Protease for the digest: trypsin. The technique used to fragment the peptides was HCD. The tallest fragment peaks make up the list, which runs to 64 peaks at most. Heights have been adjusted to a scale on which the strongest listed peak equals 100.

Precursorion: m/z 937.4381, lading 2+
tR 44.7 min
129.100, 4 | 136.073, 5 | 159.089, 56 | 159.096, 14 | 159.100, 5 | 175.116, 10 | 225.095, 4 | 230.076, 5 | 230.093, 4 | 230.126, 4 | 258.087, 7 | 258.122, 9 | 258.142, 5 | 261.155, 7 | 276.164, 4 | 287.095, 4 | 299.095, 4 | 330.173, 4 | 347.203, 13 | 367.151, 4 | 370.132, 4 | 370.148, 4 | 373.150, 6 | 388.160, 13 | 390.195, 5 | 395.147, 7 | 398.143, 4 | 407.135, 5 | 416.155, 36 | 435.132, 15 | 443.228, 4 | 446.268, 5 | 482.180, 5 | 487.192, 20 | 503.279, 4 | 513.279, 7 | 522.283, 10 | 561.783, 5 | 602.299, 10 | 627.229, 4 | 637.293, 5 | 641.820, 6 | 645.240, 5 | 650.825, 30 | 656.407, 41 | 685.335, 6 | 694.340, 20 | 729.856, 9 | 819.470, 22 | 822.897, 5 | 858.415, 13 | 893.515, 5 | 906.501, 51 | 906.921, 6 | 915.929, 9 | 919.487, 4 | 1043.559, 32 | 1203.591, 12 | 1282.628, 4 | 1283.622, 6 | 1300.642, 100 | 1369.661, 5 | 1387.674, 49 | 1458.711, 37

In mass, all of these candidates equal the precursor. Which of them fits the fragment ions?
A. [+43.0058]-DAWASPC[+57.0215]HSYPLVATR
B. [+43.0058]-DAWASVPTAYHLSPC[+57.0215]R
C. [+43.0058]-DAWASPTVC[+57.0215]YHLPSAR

The peptide is [+43.0058]-DAWASPC[+57.0215]HSYPLVATR (A).

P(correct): 0.99
Explained peaks:
mz,ion
136.07,Imm-Y
159.09,Imm-W
175.12,y1
225.10,HS internal
230.08,b2
230.09,PC[+57.0215]-CO internal
230.13,AW-CO internal
258.09,PC[+57.0215] internal
258.12,AW internal
276.16,y2
330.17,y3-NH3
347.20,y3
388.16,a3
395.15,PC[+57.0215]H internal
398.14,b3-H2O
416.16,b3
446.27,y4
482.18,SPC[+57.0215]H internal
487.19,b4
513.28,y9-H2O^2
522.28,y9^2
602.30,y10^2
641.82,y11-H2O^2
645.24,PC[+57.0215]HSY internal
650.83,y11^2
656.41,y6
685.34,y12-H2O^2
694.34,y12^2
729.86,y13^2
819.47,y7
822.90,y14^2
858.42,y15^2
906.50,y8
1043.56,y9
1203.59,y10
1282.63,y11-H2O
1283.62,y11-NH3
1300.64,y11
1369.66,y12-H2O
1387.67,y12
1458.71,y13